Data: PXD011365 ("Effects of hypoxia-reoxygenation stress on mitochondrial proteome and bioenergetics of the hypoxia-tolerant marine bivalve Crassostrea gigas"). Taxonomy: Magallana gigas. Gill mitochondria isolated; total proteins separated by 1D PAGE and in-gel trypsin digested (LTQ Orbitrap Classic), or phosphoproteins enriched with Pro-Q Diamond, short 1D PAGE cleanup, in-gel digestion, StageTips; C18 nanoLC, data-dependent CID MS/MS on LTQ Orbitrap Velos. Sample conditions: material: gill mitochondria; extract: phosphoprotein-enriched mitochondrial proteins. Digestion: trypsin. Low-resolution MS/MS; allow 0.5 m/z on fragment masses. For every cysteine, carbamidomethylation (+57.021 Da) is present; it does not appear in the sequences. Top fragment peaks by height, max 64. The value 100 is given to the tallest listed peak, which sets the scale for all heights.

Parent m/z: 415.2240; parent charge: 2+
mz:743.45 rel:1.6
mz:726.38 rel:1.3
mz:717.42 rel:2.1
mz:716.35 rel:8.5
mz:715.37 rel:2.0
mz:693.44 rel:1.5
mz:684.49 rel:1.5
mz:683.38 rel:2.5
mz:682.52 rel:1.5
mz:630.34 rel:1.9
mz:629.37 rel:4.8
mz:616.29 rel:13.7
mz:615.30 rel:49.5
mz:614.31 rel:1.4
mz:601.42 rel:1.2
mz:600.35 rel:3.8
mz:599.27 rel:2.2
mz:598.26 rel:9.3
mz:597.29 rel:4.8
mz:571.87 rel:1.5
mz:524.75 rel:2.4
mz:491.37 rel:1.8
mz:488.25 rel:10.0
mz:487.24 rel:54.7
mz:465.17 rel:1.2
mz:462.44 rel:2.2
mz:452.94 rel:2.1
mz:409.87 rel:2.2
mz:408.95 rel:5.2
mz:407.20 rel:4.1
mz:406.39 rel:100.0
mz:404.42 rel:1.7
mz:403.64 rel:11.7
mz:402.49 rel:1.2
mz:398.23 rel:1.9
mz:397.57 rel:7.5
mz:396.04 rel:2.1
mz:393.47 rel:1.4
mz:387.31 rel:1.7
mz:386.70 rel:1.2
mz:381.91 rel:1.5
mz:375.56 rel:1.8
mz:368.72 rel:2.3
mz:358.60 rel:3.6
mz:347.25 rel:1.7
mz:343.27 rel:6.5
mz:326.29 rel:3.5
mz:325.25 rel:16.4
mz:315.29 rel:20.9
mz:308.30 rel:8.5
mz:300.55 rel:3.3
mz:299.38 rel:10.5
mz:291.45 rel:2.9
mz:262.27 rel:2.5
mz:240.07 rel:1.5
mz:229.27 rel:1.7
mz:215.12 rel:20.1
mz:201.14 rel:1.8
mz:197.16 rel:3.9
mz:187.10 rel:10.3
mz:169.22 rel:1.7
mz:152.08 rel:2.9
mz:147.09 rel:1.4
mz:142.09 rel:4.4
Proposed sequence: LTQPQDK
Est. probability: 99%
Mods: none; Elemental formula: C35H60N10O13; Bond coverage: 5 of 6; Residues whose order the peaks leave open: P4-Q5
Assigned peaks:
- precursor-H2O++, 406.39
- y4, 487.24
- y5, 615.30
- a3, 315.29
- b2, 215.12
- b3-H2O, 325.25
- y5 13C, 616.29
- y5-H2O++, 299.38
- a2, 187.10
- y4 13C, 488.25
- y5-NH3, 598.26
- y5++, 308.30
- y6, 716.35
- b3, 343.27
- y5-H2O, 597.29
- b2-H2O, 197.16
- y2, 262.27
- b6, 683.38
- y5-NH3 13C, 599.27
- y6 13C, 717.42